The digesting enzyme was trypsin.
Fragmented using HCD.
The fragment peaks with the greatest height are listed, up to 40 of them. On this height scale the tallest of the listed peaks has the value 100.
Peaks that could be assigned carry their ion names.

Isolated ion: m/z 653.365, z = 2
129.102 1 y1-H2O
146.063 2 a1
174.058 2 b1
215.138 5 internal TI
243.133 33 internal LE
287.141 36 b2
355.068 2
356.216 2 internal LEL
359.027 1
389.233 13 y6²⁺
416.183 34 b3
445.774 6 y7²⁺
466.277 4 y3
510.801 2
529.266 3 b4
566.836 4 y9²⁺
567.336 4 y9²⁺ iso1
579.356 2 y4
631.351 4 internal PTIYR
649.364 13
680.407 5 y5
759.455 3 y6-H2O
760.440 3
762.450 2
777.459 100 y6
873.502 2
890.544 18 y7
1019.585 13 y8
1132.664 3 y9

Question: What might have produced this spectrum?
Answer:
1. (ac)-MLELPTIYRK	0.99

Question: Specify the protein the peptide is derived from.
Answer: CST complex subunit STN1 (STN1, Q9H668), residues 167 to 176.